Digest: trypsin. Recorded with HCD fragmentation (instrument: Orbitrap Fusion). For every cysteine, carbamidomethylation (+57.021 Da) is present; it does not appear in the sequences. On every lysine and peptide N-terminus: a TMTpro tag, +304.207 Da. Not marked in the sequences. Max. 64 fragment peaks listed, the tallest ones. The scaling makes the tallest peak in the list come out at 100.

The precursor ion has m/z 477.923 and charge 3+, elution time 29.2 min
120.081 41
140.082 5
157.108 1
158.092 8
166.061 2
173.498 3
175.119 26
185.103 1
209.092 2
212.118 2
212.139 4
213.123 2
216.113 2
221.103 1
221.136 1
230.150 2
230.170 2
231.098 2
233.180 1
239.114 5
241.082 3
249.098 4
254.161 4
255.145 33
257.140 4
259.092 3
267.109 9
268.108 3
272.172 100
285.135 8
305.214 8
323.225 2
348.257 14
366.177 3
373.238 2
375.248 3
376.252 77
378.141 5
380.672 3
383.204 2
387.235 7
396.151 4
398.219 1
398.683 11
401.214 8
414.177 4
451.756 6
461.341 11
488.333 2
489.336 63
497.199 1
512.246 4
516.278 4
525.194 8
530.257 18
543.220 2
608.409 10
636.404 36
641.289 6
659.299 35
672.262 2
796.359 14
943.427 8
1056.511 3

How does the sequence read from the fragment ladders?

In neutral form, the 3+ precursor at m/z 477.923 has a mass of 1430.747 Da.

y series, read from the C-terminus, beginning at water plus a proton (19.018):
y1 175.119: +156.101 = R
y2 272.172: +97.053 = P
y3 401.214: +129.042 = E
y4 530.257: +129.043 = E
y5 659.299: +129.042 = E
y6 796.359: +137.060 = H
y7 943.427: +147.068 = F
y8 1056.511: +113.084 = L/I
The whole peptide (MH+) lies 375.24 above the last y ion, matching A with the terminal +304.21

Starting from a proton (1.007), the b series reads from the N-terminus:
b1 376.252: +375.245 = A with the terminal +304.21
b2 489.336: +113.084 = L/I
b3 636.404: +147.068 = F

The match is AIFHEEEPR (calculated mass 1430.748 Da). The ladders do not distinguish L from I.

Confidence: very high, 99%
Assignments: 175.119 = y1, 272.172 = y2, 401.214 = y3, 530.257 = y4, 659.299 = y5, 796.359 = y6, 398.683 = y6(2+), 943.427 = y7, 1056.511 = y8, 376.252 = b1, 489.336 = b2, 636.404 = b3, 387.235 = b4(2+), 451.756 = b5(2+), 516.278 = b6(2+), 157.108 = y1-H2O, 158.092 = y1-NH3, 254.161 = y2-H2O, 255.145 = y2-NH3, 383.204 = y3-H2O, 512.246 = y4-H2O, 641.289 = y5-H2O, 348.257 = a1, 461.341 = a2, 608.409 = a3, 231.098 = int(EE-CO), 239.114 = int(HE-CO), 241.082 = int(EE-H2O), 249.098 = int(HE-H2O), 257.140 = int(FH-CO), 259.092 = int(EE), 267.109 = int(HE), 285.135 = int(FH), 378.141 = int(HEE-H2O), 396.151 = int(HEE), 398.219 = int(IFH), 414.177 = int(FHE), 525.194 = int(HEEE), 543.220 = int(FHEE), 120.081 = Imm-F, 305.214 = cleaved tag